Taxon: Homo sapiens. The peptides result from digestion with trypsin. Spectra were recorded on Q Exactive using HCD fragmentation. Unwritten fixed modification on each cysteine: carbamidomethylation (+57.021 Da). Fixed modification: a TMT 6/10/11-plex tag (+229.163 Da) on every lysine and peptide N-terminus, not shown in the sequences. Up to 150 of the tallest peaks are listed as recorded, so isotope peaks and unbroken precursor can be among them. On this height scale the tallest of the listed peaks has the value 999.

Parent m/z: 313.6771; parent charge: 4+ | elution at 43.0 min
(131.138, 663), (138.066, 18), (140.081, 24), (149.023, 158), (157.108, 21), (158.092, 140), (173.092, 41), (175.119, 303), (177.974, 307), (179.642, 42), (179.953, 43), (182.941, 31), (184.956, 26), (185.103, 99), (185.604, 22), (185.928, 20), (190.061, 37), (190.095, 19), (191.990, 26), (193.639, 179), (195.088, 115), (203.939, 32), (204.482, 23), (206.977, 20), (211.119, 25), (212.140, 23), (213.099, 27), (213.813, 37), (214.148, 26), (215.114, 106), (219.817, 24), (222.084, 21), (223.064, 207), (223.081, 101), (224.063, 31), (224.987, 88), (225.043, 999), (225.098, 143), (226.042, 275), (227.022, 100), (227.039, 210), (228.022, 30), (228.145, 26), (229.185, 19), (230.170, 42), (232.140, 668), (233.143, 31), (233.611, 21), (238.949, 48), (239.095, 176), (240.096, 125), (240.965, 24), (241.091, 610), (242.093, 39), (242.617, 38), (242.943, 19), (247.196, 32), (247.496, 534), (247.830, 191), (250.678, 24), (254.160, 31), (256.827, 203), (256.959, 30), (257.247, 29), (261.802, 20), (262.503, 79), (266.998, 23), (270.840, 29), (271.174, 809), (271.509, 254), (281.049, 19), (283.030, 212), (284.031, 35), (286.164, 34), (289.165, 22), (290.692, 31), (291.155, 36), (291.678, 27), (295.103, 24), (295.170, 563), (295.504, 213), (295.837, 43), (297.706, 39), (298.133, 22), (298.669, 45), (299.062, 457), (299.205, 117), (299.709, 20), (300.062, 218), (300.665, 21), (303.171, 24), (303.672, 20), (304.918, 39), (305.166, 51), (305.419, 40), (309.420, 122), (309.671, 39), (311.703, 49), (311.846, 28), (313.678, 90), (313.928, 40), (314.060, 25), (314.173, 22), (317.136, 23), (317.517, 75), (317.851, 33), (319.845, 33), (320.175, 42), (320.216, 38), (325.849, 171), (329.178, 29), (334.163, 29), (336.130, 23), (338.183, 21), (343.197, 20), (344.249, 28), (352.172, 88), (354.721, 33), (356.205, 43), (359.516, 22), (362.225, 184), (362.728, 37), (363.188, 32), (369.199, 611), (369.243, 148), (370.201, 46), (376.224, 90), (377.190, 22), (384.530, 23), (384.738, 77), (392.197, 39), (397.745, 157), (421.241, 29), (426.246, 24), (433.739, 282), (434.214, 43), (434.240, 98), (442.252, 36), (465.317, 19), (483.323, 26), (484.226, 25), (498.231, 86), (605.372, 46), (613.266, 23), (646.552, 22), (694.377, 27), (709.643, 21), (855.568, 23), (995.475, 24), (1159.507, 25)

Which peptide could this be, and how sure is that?
RPREDHGR
Certainty: 99%

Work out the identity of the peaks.
131.138 is tag reporter | 157.108 is y1-H2O | 158.092 is y1-NH3 | 175.119 is y1 | 185.103 is y3^2 | 185.604 is y3^2+i | 193.639 is b1^2 | 213.813 is b3^3 | 214.148 is b3^3+i | 215.114 is y2-NH3 | 230.170 is intact tag | 232.140 is y2 | 233.143 is y2+i | 233.611 is y4-H2O^2 | 242.617 is y4^2 | 256.827 is b4^3 | 295.170 is b5^3 | 295.504 is b5^3+i | 295.837 is b5^3+2i | 298.133 is y5-H2O^2 | 309.420 is parent-NH3^4 | 309.671 is parent-NH3^4+i | 311.703 is b3-NH3^2 | 313.678 is parent^4 | 313.928 is parent^4+i | 320.216 is b3^2 | 352.172 is y3-NH3 | 369.199 is y3 | 370.201 is y3+i | 376.224 is b4-NH3^2 | 384.738 is b4^2 | 433.739 is b5-NH3^2 | 434.240 is b5-NH3^2+i | 442.252 is b5^2 | 465.317 is b2-H2O | 483.323 is b2 | 484.226 is y4 | 498.231 is internal PRED | 613.266 is y5

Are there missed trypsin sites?
1 found, after R3.

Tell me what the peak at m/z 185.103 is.
The ion at m/z 185.103 is y3^2, corresponding to the last 3 residues (HGR), charge 2+.

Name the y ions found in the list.
y1, y2, y3, y4 and y5.

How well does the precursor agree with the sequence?
Theory gives m/z 313.6772; the error is then -0.2 ppm.